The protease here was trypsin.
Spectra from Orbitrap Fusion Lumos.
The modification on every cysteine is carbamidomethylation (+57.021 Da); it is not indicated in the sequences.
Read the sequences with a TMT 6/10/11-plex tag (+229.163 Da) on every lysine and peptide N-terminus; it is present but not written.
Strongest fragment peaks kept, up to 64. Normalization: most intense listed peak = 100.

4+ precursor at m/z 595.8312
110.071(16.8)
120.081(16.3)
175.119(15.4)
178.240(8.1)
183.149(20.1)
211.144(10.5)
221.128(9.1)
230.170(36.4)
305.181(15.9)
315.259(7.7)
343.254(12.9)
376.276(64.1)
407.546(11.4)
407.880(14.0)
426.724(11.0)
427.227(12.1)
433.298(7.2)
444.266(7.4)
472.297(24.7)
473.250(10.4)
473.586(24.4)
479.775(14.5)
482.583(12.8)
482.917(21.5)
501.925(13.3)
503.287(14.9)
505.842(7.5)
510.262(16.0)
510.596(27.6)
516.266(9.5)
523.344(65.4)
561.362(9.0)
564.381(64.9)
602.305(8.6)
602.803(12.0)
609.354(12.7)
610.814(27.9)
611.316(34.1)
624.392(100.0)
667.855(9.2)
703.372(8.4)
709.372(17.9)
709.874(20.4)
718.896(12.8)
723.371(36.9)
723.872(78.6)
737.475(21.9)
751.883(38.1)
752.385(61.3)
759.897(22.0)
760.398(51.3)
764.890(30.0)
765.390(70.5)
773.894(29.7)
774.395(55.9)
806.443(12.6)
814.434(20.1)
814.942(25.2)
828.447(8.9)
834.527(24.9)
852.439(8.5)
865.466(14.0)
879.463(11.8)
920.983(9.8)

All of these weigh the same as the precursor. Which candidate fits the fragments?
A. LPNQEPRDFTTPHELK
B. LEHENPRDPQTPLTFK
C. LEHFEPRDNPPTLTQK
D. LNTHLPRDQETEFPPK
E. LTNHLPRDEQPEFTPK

Choice B, LEHENPRDPQTPLTFK. b and y ions matched to peaks: 3 for A, 17 for B, 5 for C, 2 for D and 2 for E.

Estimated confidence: very strong
Interpreted peaks: 110.07 -> imm H | 120.08 -> imm F | 183.15 -> internal PL-CO | 211.14 -> internal PL | 230.17 -> whole tag | 305.18 -> b3++ | 315.26 -> a1 | 343.25 -> b1 | 376.28 -> y1 | 407.55 -> b8+++ | 407.88 -> b8+++ iso1 | 426.72 -> b5++ | 472.30 -> b2 | 482.58 -> b10+++ | 482.92 -> b10+++ iso1 | 516.27 -> b11+++ | 523.34 -> y2 | 602.31 -> b8-NH3++ | 602.80 -> b8-NH3++ iso1 | 609.35 -> b3 | 610.81 -> b8++ | 611.32 -> b8++ iso1 | 624.39 -> y3 | 723.37 -> b10++ | 737.48 -> y4 | 764.89 -> b11-H2O++ | 773.89 -> b11++ | 834.53 -> y5 | 852.44 -> b5